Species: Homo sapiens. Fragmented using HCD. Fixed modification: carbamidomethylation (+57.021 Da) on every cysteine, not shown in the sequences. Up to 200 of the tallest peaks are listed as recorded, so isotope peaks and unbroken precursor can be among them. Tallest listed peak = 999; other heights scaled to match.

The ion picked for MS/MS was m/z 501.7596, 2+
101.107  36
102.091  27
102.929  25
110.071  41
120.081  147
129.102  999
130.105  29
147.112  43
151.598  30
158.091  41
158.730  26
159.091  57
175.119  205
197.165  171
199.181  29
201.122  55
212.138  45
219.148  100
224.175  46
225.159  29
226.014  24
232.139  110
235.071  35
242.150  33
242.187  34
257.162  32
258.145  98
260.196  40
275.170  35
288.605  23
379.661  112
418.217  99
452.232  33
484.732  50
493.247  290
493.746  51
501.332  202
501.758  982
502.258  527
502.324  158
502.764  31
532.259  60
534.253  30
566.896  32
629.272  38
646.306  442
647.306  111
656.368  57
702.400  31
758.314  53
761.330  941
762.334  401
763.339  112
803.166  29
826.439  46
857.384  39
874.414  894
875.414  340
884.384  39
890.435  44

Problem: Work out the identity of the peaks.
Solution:
y1 +R 175.12
y2 +G 232.14
y3 +W 418.22
y4 +N 532.26
y5 +N 646.31
y6 +D 761.33
y7 +L 874.41
b2 +KL 242.19
y1-NH3 158.09
y5-NH3 629.27
y7-NH3 857.38
b2-H2O 224.18
b2-NH3 225.16
a1 101.11
prec-NH3++ 493.25
prec++ 501.76
Imm-W 159.09
prec-NH3++ isotope 493.75
prec++ isotope 502.26
prec++ 2nd isotope 502.76
y5 isotope 647.31
y6 isotope 762.33
y6 2nd isotope 763.34
y7 isotope 875.41

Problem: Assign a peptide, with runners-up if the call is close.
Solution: KLDNNWGR, confident

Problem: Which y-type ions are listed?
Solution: y1, y2, y3, y4, y5, y6 and y7.

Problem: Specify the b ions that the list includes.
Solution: b2.

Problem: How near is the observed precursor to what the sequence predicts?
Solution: Calculated m/z 501.7594 implies an error of +0.4 ppm.